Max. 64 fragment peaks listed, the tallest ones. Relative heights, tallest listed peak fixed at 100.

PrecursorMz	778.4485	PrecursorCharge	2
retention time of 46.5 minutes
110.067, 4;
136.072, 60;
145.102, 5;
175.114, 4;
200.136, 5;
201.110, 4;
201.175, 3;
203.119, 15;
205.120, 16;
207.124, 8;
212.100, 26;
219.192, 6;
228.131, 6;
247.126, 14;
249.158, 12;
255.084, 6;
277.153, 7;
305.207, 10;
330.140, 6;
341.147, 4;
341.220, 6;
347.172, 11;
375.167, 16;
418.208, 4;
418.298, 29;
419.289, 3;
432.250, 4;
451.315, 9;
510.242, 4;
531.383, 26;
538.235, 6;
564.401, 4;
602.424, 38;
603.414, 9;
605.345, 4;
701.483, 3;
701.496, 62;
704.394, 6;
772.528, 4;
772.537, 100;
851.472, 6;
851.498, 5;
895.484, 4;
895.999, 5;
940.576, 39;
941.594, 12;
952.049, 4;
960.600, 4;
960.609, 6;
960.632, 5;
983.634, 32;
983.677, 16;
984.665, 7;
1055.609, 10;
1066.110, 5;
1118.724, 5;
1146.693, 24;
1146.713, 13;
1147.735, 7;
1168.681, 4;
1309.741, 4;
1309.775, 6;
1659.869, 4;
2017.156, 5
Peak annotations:
y2 247.126
b1 418.298
b2 531.383
b3 602.424
b4 701.483
b5 772.528
b7 983.634
b8 1146.693
b9 1309.741
internal PNY 375.167
internal PNYY 538.235
Possible sequences: {"(itraq8)-ILAVAPNYYID": 0.99}
PTMs: an iTRAQ 8-plex tag on the N-terminus
Precursor mass error: +14.4 ppm
Matched intensity: 25%
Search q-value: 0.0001
Measured neutral mass: 1554.882 Da

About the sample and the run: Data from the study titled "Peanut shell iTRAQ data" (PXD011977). The analysed material came from Arachis hypogaea. Sample conditions: run type: fraction series; material: shell; extract: high-pH reversed-phase peptide fraction; itraq channels: mixed treatment conditions. Protease used: trypsin. Data were collected on TripleTOF 5600.